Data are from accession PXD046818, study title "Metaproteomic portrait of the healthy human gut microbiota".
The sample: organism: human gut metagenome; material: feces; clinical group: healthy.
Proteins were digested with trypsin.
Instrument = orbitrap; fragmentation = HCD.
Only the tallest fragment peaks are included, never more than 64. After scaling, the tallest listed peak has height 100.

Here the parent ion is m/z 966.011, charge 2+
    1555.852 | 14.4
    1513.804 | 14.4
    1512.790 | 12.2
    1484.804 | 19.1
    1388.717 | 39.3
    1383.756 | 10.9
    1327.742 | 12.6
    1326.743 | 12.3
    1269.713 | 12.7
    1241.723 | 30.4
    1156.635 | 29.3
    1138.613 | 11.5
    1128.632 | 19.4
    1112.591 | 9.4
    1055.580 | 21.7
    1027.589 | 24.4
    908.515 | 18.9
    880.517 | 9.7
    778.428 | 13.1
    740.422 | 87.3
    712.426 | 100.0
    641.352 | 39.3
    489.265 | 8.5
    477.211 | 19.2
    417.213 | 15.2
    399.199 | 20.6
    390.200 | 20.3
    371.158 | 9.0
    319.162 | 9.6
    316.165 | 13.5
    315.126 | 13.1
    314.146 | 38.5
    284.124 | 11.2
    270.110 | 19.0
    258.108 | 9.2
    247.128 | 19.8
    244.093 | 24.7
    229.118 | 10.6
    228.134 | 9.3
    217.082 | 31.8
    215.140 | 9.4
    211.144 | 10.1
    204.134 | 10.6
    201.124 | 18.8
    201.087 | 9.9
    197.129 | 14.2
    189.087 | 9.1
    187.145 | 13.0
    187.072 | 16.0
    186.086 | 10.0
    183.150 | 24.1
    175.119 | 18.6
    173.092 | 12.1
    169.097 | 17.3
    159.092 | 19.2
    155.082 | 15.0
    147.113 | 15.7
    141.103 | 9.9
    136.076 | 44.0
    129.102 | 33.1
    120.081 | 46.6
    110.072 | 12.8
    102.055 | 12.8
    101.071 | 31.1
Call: LRGWQVPAFTLGGEATDI
Confidence: confident, 99%
PTMs: none | Share of listed intensity explained: 54% | Backbone bonds with an ion: 10 of 17 | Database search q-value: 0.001 | Observed mass: 1930.007 Da | Residues the ladder does not order: L1-Q5, P7-A8, A15-T16, D17-I18
Ion assignments: 101.071 Imm-Q | 102.055 Imm-E | 120.081 Imm-F | 159.092 Imm-W | 228.134 internal LGG | 229.118 y2-H2O | 244.093 internal GGE | 247.128 y2 | 258.108 internal GEA | 316.165 internal PAF | 417.213 internal PAFT | 641.352 b5 | 712.426 a6 | 740.422 b6 | 880.517 a8 | 908.515 b8 | 1027.589 a9 | 1055.580 b9 | 1128.632 a10 | 1138.613 b10-H2O | 1156.635 b10 | 1241.723 a11 | 1269.713 b11 | 1326.743 b12 | 1327.742 b12 isotope | 1383.756 b13 | 1484.804 a14 | 1512.790 b14 | 1513.804 b14 isotope